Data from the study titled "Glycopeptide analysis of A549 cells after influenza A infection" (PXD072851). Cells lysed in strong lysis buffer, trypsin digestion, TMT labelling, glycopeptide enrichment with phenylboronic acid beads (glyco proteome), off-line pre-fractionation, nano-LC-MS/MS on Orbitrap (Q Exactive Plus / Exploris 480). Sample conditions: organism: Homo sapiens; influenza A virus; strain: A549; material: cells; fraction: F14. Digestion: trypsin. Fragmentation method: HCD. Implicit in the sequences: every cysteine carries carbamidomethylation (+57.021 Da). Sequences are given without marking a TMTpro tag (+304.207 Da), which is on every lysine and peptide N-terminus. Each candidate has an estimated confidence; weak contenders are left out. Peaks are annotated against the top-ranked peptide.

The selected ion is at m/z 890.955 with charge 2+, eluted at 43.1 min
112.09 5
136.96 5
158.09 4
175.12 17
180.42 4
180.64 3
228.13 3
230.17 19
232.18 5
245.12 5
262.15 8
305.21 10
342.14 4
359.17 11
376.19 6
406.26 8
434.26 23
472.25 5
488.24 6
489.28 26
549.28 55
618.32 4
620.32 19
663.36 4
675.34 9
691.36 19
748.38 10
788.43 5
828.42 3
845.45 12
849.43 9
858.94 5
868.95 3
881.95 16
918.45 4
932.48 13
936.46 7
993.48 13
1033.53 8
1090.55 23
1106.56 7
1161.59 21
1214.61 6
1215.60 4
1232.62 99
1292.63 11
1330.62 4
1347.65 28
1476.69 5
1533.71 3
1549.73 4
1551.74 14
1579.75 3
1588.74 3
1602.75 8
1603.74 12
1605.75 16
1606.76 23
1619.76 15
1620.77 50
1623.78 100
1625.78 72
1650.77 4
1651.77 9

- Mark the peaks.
    112.09 imm R-17
  158.09 y1-17
  175.12 y1
  228.13 internal LN
  245.12 y2-17
  262.15 y2
  305.21 tag ion
  359.17 y3-17
  376.19 y3
  406.26 a1
  434.26 b1
  472.25 y4-17
  489.28 y4
  549.28 b2
  618.32 y5
  620.32 b3
  663.36 a4
  675.34 y6
  691.36 b4
  748.38 b5
  788.43 y7
  828.42 y8-17
  845.45 y8
  849.43 b6
  881.95 p-18(2+)
  918.45 b7-18
  932.48 y9
  936.46 b7
  993.48 b8
  1033.53 y10
  1090.55 y11
  1106.56 b9
  1161.59 y12
  1214.61 y13-18
  1215.60 y13-17
  1232.62 y13
  1292.63 b11
  1330.62 y14-17
  1347.65 y14

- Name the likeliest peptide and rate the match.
  EDAAGTSGLGELNSR
Est. probability: 99%
Close rivals: nothing close

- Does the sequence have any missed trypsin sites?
  None.